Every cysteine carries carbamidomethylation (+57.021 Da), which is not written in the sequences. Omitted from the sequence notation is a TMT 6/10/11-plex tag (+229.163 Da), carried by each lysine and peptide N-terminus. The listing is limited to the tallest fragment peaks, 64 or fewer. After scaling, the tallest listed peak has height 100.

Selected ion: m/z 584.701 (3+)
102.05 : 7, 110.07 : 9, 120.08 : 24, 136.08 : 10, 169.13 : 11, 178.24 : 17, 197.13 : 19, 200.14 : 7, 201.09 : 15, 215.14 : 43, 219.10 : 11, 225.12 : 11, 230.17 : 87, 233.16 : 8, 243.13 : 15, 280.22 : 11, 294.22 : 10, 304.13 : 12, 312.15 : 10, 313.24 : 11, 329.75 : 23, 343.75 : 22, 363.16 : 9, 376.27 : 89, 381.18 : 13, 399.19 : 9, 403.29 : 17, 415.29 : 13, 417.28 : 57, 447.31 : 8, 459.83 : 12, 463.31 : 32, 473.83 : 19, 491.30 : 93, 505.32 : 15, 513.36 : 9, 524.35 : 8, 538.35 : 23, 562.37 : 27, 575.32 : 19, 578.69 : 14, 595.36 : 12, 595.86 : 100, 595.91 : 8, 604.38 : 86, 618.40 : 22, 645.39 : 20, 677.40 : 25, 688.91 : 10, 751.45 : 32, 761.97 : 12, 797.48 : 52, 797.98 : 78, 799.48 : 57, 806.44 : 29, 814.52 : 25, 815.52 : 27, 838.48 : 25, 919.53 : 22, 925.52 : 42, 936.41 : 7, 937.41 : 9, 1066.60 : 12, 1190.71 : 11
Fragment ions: 376.27 y1, 463.31 y2, 562.37 y3, 677.40 y4, 806.44 y5, 919.53 y6, 1066.60 y7, 294.22 b1^2, 343.75 b2^2, 417.28 b3^2, 473.83 b4^2, 538.35 b5^2, 1190.71 b6, 595.86 b6^2, 645.39 b7^2, 688.91 b8^2, 578.69 precursor-H2O^3, 102.05 imm(E), 120.08 imm(F), 230.17 tag ion
Sequence: KVFIEDVSK
ID confidence: 99%
Also possible: nothing close
Modified residues: only the fixed ones
Explained intensity: 40%
Backbone bonds with an ion: 8 of 8
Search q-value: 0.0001
From protein: argininosuccinate synthase (ASS1, A0ABI7Y4R5)
Protein's organism: Felis catus

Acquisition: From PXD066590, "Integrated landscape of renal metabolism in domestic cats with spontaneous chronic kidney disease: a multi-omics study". Origin (species): Felis catus. Sample details: material: kidney cortex. Digestion enzyme: trypsin. The instrument was Orbitrap Fusion Lumos.